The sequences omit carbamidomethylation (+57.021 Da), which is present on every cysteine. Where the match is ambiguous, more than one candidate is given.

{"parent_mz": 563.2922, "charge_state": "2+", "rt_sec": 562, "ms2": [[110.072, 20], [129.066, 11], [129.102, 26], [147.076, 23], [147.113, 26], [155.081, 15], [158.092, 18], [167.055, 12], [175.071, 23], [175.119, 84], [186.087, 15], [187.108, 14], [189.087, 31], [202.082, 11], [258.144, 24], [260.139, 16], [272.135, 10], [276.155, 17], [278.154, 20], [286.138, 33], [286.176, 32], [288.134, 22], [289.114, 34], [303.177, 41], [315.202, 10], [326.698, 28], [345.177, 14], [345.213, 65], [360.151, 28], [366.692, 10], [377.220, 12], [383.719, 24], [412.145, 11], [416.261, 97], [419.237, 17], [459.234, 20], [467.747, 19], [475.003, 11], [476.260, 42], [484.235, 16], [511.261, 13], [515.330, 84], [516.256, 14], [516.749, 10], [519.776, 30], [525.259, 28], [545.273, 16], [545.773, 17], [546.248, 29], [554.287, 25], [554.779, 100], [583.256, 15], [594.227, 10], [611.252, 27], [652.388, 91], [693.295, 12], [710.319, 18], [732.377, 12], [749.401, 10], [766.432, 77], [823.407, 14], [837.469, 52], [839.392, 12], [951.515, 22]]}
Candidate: SSNANHVIQR, 99%
PTMs: none; Molecular formula: C45H76N18O16; Calculated monoisotopic mass: 1124.5687 Da; Source protein: Translational repressor Pumilio/PUF3 and related RNA-binding proteins (Puf superfamily) (A0A0F7SWM9); Taxon: Phaffia rhodozyma; Residues whose order the peaks leave open: none
Annotation:
  110.072 H immonium
  147.076 a2
  158.092 y1-NH3
  175.071 b2
  175.119 y1
  186.087 int(NA)
  202.082 int(SN)
  289.114 b3
  303.177 y2
  326.698 y5(2+)
  360.151 b4
  383.719 y6(2+)
  416.261 y3
  419.237 y7(2+)
  467.747 y8-NH3(2+)
  476.260 y8(2+)
  511.261 y9-NH3(2+)
  515.330 y4
  519.776 y9(2+)
  554.287 prec-H2O(2+)
  554.779 prec-NH3(2+)
  583.256 a6
  594.227 b6-NH3
  611.252 b6
  652.388 y5
  693.295 b7-NH3
  710.319 b7
  749.401 y6-NH3
  766.432 y6
  823.407 b8
  837.469 y7
  951.515 y8

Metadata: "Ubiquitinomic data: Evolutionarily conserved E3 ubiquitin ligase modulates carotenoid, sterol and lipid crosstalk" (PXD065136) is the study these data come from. The biological source of the sample is Phaffia rhodozyma. Sample details: strain: CBS 6938; genotype: wild type; material: cells; time: 12 h culture; extract: K-ε-GG ubiquitin remnant peptide enrichment. For digestion, trypsin was used. MS instrument: Q Exactive HF-X | fragmentation: HCD.